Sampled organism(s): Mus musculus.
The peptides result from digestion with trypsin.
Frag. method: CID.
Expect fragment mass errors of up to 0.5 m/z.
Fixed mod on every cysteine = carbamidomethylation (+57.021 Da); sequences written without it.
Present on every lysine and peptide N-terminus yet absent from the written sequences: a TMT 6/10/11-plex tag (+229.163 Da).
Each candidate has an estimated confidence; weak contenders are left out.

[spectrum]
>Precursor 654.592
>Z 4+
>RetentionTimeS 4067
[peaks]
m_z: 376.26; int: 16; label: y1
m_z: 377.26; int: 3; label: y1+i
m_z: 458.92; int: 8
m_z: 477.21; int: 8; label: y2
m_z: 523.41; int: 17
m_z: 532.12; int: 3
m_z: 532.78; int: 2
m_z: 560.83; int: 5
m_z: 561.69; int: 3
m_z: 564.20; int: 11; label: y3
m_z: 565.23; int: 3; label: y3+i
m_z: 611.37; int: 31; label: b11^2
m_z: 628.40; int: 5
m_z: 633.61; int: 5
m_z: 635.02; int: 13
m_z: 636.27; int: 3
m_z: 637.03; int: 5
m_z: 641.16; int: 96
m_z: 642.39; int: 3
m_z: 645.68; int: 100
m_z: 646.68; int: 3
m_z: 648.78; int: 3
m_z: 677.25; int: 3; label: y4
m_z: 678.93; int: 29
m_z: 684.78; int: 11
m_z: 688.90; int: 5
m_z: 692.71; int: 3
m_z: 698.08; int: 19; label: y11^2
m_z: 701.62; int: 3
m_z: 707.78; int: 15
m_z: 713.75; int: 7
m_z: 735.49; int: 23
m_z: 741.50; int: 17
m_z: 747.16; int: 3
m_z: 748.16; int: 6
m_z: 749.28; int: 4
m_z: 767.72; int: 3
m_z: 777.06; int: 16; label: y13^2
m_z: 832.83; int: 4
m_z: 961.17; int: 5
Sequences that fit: {"AASADSTTEGTPTDGFTVLSTK": "probable, 90%"}
Mods: only the fixed ones
Backbone bonds with an ion: 6 of 21
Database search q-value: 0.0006
Taxon: Mus musculus
Residues the ladder does not order: A1-E9, G10-T11, P12-V18